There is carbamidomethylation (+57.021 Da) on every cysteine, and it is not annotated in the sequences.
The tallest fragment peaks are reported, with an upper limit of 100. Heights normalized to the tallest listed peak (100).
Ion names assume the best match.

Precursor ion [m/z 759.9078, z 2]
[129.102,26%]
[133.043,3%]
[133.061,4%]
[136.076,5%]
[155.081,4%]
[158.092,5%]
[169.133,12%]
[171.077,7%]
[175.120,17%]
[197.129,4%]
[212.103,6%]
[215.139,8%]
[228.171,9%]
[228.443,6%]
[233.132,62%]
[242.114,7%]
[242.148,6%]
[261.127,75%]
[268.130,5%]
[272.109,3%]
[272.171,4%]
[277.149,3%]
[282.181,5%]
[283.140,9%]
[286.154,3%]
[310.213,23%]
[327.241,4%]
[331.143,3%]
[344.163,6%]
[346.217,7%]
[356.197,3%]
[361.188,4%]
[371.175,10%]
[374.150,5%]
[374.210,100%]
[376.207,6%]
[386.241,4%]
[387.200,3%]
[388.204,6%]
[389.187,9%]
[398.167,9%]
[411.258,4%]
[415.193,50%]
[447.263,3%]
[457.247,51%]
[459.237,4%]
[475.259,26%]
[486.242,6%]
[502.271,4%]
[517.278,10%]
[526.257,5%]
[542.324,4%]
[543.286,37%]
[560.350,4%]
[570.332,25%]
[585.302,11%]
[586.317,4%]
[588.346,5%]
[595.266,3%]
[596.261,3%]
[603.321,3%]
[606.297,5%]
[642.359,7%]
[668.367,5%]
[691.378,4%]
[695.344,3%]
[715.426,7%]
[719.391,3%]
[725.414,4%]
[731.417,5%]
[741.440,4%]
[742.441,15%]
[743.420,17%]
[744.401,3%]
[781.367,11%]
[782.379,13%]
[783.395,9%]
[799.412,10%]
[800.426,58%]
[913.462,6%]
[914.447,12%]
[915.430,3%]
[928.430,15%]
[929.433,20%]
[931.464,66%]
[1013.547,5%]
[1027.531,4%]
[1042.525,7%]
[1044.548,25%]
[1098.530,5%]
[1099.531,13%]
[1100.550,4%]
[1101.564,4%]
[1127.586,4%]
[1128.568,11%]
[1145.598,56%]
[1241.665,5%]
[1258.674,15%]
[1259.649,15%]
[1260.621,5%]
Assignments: y1 (133.061), b2-CH4SO (197.129), int PN (212.103), int IT (215.139), int VK (228.171), a2 (233.132), b2 (261.127), int PNA (283.140), b3-CH4SO (310.213), a3 (346.217), b3-H2O (356.197), b3 (374.210), int GTVK (386.241), int MGTV (389.187), y4-NH3 (398.167), b4-CH4SO (411.258), y4 (415.193), a4 (447.263), b4-H2O (457.247), b4 (475.259), y5-NH3 (526.257), y5 (543.286), a5 (560.350), b5-H2O (570.332), b5 (588.346), y6 (642.359), y8-NH3 (783.395), y8 (800.426), y9-H2O (913.462), y9-NH3 (914.447), y9 (931.464), y10-NH3 (1027.531), y10 (1044.548), y11-H2O (1127.586), y11-NH3 (1128.568), y11 (1145.598), y12-NH3 (1241.665), y12 (1258.674)
Proposed sequence: M(ox)LITIMGTVKPNAN (very high, 99%)
Modifications: oxidation on M1 | Molecular formula: C65H115N17O20S2 | Theoretical neutral mass: 1517.7946 Da | Share of listed intensity explained: 66% | Backbone bonds with an ion: 9 of 13 | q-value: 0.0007 | Neutral mass: 1517.801 Da | Order not shown by the fragments: M1-L2, G7-T8, P11-A13

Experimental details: The sample under study is from Rattus norvegicus. Decellularized scaffolds trypsin-digested; peptides separated on EASY-nLC 1000 nano-UHPLC, NSI ionization, analysed label-free (4D) on Orbitrap Exploris 480. The sample: material: decellularized polycaprolactone fiber reinforced biotube. Protein digestion was performed with trypsin. Which fragmentation method? HCD.